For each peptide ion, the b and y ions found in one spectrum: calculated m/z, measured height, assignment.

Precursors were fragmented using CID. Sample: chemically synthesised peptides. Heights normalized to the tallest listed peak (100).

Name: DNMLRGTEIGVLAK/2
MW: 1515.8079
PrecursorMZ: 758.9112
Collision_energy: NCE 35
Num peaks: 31
218.150 3 y2
331.234 9 y3
361.118 2 b3
430.302 1 y4
444.263 1 y9++
474.202 2 b4
487.324 10 y5
515.753 1 b9++
522.314 1 y10++
544.264 8 b10++
578.856 1 y11++
593.798 6 b11++
600.408 15 y6
630.303 5 b5
644.376 6 y12++
650.340 5 b12++
685.858 4 b13++
687.324 3 b6
701.398 100 y13++
729.451 4 y7
788.372 3 b7
830.498 1 y8
887.520 7 y9
917.415 17 b8
1030.499 13 b9
1043.621 9 y10
1087.520 17 b10
1156.705 1 y11
1186.589 34 b11
1299.673 21 b12
1370.710 16 b13

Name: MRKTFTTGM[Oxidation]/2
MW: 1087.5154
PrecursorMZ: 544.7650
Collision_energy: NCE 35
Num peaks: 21
166.053 46 y1
223.075 65 y2
259.149 3 b4++
288.149 28 b2
324.122 53 y3
332.684 11 b5++
383.207 7 b6++
401.194 3 y7++
416.244 96 b3
425.170 64 y4
433.731 26 b7++
462.242 47 b8++
479.245 11 y8++
517.292 64 b4
572.238 23 y5
664.360 82 b5
673.286 12 y6
765.408 70 b6
801.381 27 y7
866.455 53 b7
923.477 100 b8

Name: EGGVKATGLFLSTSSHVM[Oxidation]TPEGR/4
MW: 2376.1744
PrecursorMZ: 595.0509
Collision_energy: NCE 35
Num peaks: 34
403.197 1 y7++
407.227 3 b9++
458.236 3 y4
471.256 13 b5
473.230 14 y13+++
480.761 17 b10++
515.243 14 y9++
522.252 17 y14+++
537.303 30 b11++
542.293 3 b6
557.962 6 b17+++
559.283 17 y5
559.947 4 y15+++
578.954 1 y16+++
580.819 10 b12++
606.973 1 b18+++
609.283 30 y11++
631.343 1 b13++
636.316 6 y18+++
640.656 3 b19+++
652.799 100 y12++
674.859 3 b14++
700.362 9 b8
706.319 4 y6
709.341 32 y13++
712.037 3 y20+++
718.375 3 b15++
731.044 3 y21+++
782.875 9 y14++
786.904 3 b16++
813.446 12 b9
836.439 3 b17++
942.446 10 y8
960.515 12 b10

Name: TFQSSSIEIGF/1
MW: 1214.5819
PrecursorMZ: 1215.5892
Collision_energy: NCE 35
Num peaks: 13
464.214 3 b4
465.234 2 y4
551.246 4 b5
578.318 3 y5
638.278 4 b6
665.350 5 y6
751.362 12 b7
752.383 4 y7
839.415 5 y8
880.405 39 b8
967.473 7 y9
993.489 100 b9
1050.510 47 b10

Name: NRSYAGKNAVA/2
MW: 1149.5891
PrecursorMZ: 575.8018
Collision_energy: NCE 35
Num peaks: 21
251.653 1 y5++
271.151 10 b2
296.646 1 b5++
358.183 6 b3
374.203 1 y4
389.204 5 b7++
397.214 1 y8++
446.225 20 b8++
481.744 39 b9++
502.298 2 y5
518.780 2 y10++
521.247 28 b4
531.278 100 b10++
559.320 5 y6
592.284 53 b5
630.357 2 y7
649.305 24 b6
777.400 41 b7
880.452 3 y9
891.443 5 b8
962.480 2 b9

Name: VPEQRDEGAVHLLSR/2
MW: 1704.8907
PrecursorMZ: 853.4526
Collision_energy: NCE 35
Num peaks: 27
262.151 1 y2
375.235 3 y3
454.230 1 b4
488.319 6 y4
491.277 1 y9++
548.791 2 y10++
610.331 22 b5
625.378 12 y5
626.841 6 y11++
666.339 13 b12++
690.871 100 y12++
722.881 10 b13++
724.446 7 y6
725.358 40 b6
755.392 19 y13++
766.397 4 b14++
795.484 7 y7
803.918 8 y14++
911.422 1 b8
981.548 39 y9
982.459 20 b9
1081.527 16 b10
1096.575 18 y10
1218.586 3 b11
1331.670 3 b12
1444.754 2 b13
1531.786 2 b14

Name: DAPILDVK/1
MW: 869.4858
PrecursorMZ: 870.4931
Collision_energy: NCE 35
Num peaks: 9
284.124 3 b3
361.208 8 y3
397.208 7 b4
474.292 11 y4
510.292 14 b5
625.319 19 b6
684.429 44 y6
724.388 31 b7
755.466 100 y7

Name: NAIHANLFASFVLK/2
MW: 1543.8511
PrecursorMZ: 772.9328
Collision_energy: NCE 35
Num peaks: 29
260.197 4 y2
299.171 8 b3
359.265 3 y3
436.230 14 b4
462.781 1 y8++
506.334 5 y4
507.267 14 b5
520.270 1 b10++
593.366 10 y5
621.310 8 b6
623.851 100 y11++
643.338 3 b12++
664.403 19 y6
680.393 35 y12++
699.880 1 b13++
715.911 9 y13++
734.394 15 b7
811.471 26 y7
881.463 7 b8
924.555 12 y8
952.500 9 b9
1038.598 42 y9
1039.532 18 b10
1109.635 62 y10
1186.600 6 b11
1246.694 57 y11
1285.669 13 b12
1359.778 2 y12
1398.753 8 b13

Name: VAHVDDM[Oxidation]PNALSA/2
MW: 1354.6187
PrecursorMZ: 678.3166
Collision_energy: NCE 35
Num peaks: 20
290.171 3 y3
308.172 1 b3
407.240 1 b4
498.216 3 b9++
522.267 2 b5
533.735 39 b10++
572.304 16 y6
590.277 100 b11++
593.264 2 y11++
628.782 1 y12++
633.793 87 b12++
637.294 5 b6
719.339 3 y7
784.329 19 b7
834.366 1 y8
949.393 1 y9
995.425 4 b9
1048.462 1 y10
1066.462 19 b10
1179.546 20 b11

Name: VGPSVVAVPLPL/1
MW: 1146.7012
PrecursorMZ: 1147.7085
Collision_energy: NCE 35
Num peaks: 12
439.292 5 y4
440.250 3 b5
538.360 4 y5
539.319 5 b6
609.397 3 y6
610.356 31 b7
708.465 3 y7
709.424 100 b8
806.477 3 b9
919.561 60 b10
991.619 3 y10
1016.614 3 b11

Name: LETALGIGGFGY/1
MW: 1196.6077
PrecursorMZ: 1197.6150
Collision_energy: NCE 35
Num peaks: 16
386.171 2 y3
415.219 2 b4
443.193 2 y4
500.214 8 y5
528.303 2 b5
585.324 18 b6
613.298 19 y6
670.320 82 y7
698.408 44 b7
755.430 14 b8
783.404 46 y8
812.451 23 b9
854.441 17 y9
955.488 25 y10
959.520 100 b10
1016.541 39 b11

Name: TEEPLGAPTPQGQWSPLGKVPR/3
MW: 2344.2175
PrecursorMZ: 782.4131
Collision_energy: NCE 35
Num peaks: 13
360.140 4 b3
570.277 3 b5
612.846 2 y11++
627.298 3 b6
698.336 17 b7
725.402 4 y13++
766.493 1 y7
824.452 100 y15++
859.970 14 y16++
888.481 33 y17++
945.023 5 y18++
993.489 77 b10
1058.071 13 y20++